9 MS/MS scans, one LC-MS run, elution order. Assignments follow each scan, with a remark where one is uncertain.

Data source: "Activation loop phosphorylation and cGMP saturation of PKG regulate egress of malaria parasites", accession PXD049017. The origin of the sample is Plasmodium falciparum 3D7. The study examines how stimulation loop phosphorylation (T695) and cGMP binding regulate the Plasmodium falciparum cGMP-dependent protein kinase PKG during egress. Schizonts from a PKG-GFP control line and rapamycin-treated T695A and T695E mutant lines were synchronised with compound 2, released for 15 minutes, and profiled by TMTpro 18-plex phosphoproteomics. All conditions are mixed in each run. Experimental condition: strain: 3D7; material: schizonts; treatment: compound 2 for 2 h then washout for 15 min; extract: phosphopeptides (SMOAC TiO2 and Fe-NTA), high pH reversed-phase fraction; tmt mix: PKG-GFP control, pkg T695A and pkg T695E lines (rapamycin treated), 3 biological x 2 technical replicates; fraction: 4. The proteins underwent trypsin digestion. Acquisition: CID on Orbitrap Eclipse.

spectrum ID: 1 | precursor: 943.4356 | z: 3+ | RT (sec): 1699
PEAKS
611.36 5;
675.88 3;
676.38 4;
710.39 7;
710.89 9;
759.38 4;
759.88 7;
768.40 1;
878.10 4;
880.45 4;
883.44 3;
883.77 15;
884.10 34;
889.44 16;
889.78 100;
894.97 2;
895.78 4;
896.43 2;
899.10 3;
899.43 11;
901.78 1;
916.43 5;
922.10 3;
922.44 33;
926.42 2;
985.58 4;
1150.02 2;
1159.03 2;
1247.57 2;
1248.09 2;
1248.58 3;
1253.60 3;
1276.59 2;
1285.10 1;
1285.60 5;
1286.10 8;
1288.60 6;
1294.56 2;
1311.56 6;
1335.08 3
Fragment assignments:
- 985.58: y5
- 611.36: y7++ +HV
- 675.88: y8++ +E
- 759.38: y9++ +S[+79.9663]
- 1311.56: b9
- 710.39: y9-H3PO4++
- 922.10: parent-CH4SO+++
- 676.38: y8++ 13C
- 710.89: y9-H3PO4++ 13C
- 759.88: y9++ 13C
Likeliest peptide: [+304.2071]-NNSSNNM[+15.9949]NDS[+79.9663]EHVYTNRK[+304.2071], probability 0.60

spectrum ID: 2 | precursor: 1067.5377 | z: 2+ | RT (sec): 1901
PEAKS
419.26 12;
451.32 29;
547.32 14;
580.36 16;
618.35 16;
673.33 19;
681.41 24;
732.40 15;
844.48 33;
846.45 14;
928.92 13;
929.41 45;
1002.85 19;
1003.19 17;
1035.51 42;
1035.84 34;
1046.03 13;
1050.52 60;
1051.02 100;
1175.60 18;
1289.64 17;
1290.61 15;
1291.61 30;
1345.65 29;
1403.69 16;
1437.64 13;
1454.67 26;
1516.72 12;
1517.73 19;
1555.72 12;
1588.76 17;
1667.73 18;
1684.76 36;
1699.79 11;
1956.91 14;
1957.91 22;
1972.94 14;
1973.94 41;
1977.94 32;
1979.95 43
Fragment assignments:
- 451.32: y1 +K[+304.2071]
- 580.36: y2 +E
- 681.41: y3 +T
- 844.48: y4 +Y
- 1516.72: y10
- 419.26: b1 +[+304.2071]-N
- 547.32: b2 +Q
- 618.35: b3 +A
- 732.40: b4 +N
- 846.45: b5 +N
- 1290.61: b9
- 1517.73: y10 13C
Likeliest peptide: [+304.2071]-NQANNNNSEYTEK[+304.2071], probability 0.99
Calculated monoisotopic mass: 2133.0584 Da
Protein: RRM domain-containing protein (PF3D7_1317300, A0A5K1K8R1)
Organism: Plasmodium falciparum

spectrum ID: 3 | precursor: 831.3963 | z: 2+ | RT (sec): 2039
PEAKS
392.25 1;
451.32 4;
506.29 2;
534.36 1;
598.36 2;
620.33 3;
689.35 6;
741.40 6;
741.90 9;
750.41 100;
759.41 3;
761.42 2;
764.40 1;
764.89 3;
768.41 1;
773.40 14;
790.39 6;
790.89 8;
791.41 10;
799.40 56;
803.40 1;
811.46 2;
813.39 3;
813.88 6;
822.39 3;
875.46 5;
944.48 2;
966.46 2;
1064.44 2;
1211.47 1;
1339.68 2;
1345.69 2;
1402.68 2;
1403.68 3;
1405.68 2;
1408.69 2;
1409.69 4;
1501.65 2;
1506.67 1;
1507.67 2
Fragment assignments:
- 451.32: y1 +K[+304.2071]
- 598.36: y2 +M[+15.9949]
- 761.42: y3 +Y
- 875.46: y4 +N
- 392.25: b1 +[+304.2071]-S
- 506.29: b2 +N
- 620.33: b3 +N
- 1064.44: b6 +S[+79.9663]NY
- 1211.47: b7 +M[+15.9949]
- 534.36: y2-CH4SO
- 811.46: y4-CH4SO
- 944.48: y5-H3PO4
- 689.35: b4-H3PO4
- 803.40: b5-H3PO4
- 966.46: b6-H3PO4
- 799.40: parent-CH4SO++
- 822.39: parent-H2O++
Likeliest peptide: [+304.2071]-SNNS[+79.9663]NYM[+15.9949]K[+304.2071], probability 0.90
Calculated monoisotopic mass: 1660.7777 Da
Protein: NTF2 domain-containing protein (PF3D7_1423700, Q8ILL5)
Organism: Plasmodium falciparum

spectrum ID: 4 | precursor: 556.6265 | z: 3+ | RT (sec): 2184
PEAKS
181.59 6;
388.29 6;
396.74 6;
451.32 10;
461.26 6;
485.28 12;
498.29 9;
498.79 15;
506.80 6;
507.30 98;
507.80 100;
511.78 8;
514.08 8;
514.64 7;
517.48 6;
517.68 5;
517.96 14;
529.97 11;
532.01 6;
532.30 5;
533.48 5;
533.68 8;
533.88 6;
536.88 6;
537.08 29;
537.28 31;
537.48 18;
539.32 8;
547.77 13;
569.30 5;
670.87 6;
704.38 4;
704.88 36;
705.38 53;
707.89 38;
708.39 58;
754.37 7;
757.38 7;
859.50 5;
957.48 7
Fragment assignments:
- 451.32: y1 +K[+304.2071]
- 539.32: b2 +[+304.2071]-YA
- 396.74: b4++ +PR
- 461.26: b5++ +E
Likeliest peptide: [+304.2071]-YAPREES[+79.9663]K[+304.2071], probability 0.90
Calculated monoisotopic mass: 1666.8577 Da
Protein: DNA 3'-5' helicase (PF3D7_1429900, Q8ILG5)
Organism: Plasmodium falciparum

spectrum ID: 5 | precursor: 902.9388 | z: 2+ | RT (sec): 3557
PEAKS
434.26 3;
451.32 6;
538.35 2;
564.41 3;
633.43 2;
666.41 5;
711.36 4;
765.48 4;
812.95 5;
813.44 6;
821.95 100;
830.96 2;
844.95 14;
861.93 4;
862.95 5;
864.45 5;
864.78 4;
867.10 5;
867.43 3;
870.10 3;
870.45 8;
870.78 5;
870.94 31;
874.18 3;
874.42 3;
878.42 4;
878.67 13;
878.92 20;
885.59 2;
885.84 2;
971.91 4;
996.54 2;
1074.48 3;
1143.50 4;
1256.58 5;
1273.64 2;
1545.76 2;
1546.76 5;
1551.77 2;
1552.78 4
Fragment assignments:
- 451.32: y1 +K[+304.2071]
- 564.41: y2 +L
- 434.26: b1 +[+304.2071]-E
- 711.36: b3 +NY
- 1074.48: b6 +SM[+15.9949]E
- 633.43: y3-H3PO4
- 996.54: y6-H3PO4
- 1273.64: y8-H3PO4
- 1143.50: b7-H3PO4
- 1256.58: b8-H3PO4
- 870.94: parent-CH4SO++
Likeliest peptide: [+304.2071]-ENYSM[+15.9949]ES[+79.9663]LK[+304.2071], probability 0.90
Calculated monoisotopic mass: 1803.8611 Da
Protein: Basal complex transmembrane protein 2 (PF3D7_0704100, C0H4K4)
Organism: Plasmodium falciparum

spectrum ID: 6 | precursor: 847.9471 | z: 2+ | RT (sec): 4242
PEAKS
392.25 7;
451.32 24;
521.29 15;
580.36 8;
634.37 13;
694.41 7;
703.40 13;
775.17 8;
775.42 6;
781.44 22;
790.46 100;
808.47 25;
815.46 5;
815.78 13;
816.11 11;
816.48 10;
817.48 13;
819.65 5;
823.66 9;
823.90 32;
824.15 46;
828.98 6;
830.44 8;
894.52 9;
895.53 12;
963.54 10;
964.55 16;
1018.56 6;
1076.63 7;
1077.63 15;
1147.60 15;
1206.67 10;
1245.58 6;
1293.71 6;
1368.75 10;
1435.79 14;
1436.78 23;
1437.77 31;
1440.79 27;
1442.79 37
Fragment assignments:
- 451.32: y1 +K[+304.2071]
- 580.36: y2 +E
- 694.41: y3 +N
- 781.44: y4 +S
- 894.52: y5 +L
- 392.25: b1 +[+304.2071]-S
- 521.29: b2 +E
- 634.37: b3 +L
- 963.54: y6-H3PO4
- 1076.63: y7-H3PO4
- 703.40: b4-H3PO4
- 816.48: b5-H3PO4
Likeliest peptide: [+304.2071]-SELS[+79.9663]LSNEK[+304.2071], probability 0.99
Calculated monoisotopic mass: 1693.8785 Da
Protein: VPS13 domain-containing protein, putative (PF3D7_1346400, C0H5H6)
Organism: Plasmodium falciparum

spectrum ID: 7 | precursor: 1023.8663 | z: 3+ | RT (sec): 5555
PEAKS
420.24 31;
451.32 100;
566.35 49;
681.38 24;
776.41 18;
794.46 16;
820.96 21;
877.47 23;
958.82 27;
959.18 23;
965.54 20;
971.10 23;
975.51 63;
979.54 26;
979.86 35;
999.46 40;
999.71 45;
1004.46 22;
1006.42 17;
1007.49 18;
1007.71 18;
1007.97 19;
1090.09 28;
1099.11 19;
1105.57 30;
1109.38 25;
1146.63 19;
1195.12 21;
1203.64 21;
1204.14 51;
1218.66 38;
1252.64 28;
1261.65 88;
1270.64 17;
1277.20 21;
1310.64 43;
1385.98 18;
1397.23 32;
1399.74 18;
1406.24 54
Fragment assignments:
- 451.32: y1 +K[+304.2071]
- 566.35: y2 +D
- 681.38: y3 +D
- 794.46: y4 +I
- 420.24: b1 +[+304.2071]-D
- 776.41: b4 +INE
- 877.47: b5 +T
- 1105.57: b7 +DI
- 1218.66: b8 +I
- 1195.12: b15++
- 1252.64: b16++ +D
- 1203.64: b16-H3PO4++
- 1204.14: b16-H3PO4++ 13C
Likeliest peptide: [+304.2071]-DINETDIINTNK[+304.2071]S[+79.9663]EIDDK[+304.2071], probability 0.80; alternatively [+304.2071]-DINETDIINT[+79.9663]NK[+304.2071]SEIDDK[+304.2071], probability 0.20
Protein: RED-like protein, putative (PF3D7_1306800, Q8IEP7)
Organism: Plasmodium falciparum

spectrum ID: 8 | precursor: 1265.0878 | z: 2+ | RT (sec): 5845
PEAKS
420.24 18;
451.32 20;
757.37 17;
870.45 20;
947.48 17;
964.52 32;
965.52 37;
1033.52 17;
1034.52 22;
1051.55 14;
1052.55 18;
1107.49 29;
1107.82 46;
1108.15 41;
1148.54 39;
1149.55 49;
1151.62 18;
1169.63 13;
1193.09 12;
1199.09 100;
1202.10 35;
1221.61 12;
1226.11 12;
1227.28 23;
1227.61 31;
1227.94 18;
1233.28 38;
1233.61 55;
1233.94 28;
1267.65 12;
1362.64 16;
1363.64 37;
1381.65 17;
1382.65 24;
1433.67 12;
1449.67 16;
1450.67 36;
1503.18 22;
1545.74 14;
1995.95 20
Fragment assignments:
- 451.32: y1 +K[+304.2071]
- 420.24: b1 +[+304.2071]-D
- 757.37: b4 +SSY
- 870.45: b5 +L
- 1033.52: b6 +Y
- 1148.54: b7 +D
- 1362.64: b9 +DV
- 1449.67: b10 +S
- 1149.55: b7 13C
Likeliest peptide: [+304.2071]-DSSYLYDDVSSS[+79.9663]FNNK[+304.2071], probability 0.60; alternatively [+304.2071]-DSSYLYDDVSS[+79.9663]SFNNK[+304.2071], probability 0.35
Protein: Uncharacterized protein (PF3D7_0307700, O97255)
Organism: Plasmodium falciparum

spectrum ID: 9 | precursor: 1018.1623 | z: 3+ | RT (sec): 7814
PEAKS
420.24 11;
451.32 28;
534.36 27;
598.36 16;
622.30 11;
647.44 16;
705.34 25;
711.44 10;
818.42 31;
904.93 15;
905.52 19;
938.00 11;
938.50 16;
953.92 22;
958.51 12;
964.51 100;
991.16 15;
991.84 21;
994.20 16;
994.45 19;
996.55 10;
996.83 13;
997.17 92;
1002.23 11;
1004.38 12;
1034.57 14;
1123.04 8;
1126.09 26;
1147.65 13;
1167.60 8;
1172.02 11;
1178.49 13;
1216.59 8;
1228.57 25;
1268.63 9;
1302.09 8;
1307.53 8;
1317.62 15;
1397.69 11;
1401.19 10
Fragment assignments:
- 451.32: y1 +K[+304.2071]
- 598.36: y2 +M[+15.9949]
- 711.44: y3 +I
- 905.52: y5 +GH
- 1034.57: y6 +E
- 1147.65: y7 +I
- 938.00: y13++
- 420.24: b1 +[+304.2071]-D
- 622.30: b3 +SD
- 1178.49: b7
- 1307.53: b8 +E
- 534.36: y2-CH4SO
- 647.44: y3-CH4SO
- 705.34: b4-H3PO4
- 818.42: b5-H3PO4
- 996.83: parent-CH4SO+++
- 938.50: y13++ 13C
Likeliest peptide: [+304.2071]-DSDT[+79.9663]IFDEEELNIIEGHIM[+15.9949]K[+304.2071], probability 0.95
Calculated monoisotopic mass: 3051.4645 Da
Protein: Serine/threonine protein kinase, putative (PF3D7_1356800, Q8IDD4)
Organism: Plasmodium falciparum